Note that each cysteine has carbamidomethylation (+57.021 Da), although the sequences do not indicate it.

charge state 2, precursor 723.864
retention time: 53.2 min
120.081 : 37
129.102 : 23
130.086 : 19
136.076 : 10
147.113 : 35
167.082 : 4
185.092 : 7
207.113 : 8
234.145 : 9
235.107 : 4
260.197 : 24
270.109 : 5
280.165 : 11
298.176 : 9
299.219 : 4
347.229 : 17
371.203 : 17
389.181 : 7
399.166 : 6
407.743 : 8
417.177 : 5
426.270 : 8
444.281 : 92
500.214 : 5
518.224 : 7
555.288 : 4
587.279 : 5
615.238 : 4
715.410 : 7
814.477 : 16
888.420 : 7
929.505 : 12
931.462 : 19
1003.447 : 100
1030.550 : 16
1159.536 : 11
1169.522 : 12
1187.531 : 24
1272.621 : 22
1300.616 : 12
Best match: (-17.03)-QASFTDVRDPSLK
Est. probability: 0.99
Modifications: cyclisation to pyroglutamate on the N-terminus; Cleavages seen: 10 of 12; Protein match: Intermembrane lipid transfer protein VPS13A (VPS13A, Q96RL7); Residues whose order the peaks leave open: Q1-S3
Peaks accounted for: 120.081 (F immonium); 129.102 (y1-H2O); 130.086 (y1-NH3); 147.113 (y1); 167.082 (internal PS-H2O); 185.092 (internal PS); 207.113 (internal SF-CO); 235.107 (internal SF); 260.197 (y2); 270.109 (b3); 280.165 (internal PSL-H2O); 298.176 (internal PSL); 347.229 (y3); 371.203 (internal DVR); 389.181 (a4); 399.166 (b4-H2O); 407.743 (y7^2+); 417.177 (b4); 426.270 (y4-H2O); 444.281 (y4); 500.214 (b5-H2O); 518.224 (b5); 615.238 (b6-H2O); 715.410 (y6); 814.477 (y7); 888.420 (b8); 929.505 (y8); 1003.447 (b9); 1030.550 (y9); 1159.536 (a11); 1169.522 (b11-H2O); 1187.531 (b11); 1272.621 (a12); 1300.616 (b12)

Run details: Biological source: Homo sapiens. Conditions of this sample: clinical group: histologically normal; time: adult; material: testis; extract: basic reversed-phase peptide fractionation; method: basic reversed-phase fractionation, LTQ Orbitrap Elite; fraction: 01. Protease for the digest: trypsin. Ions fragmented via HCD.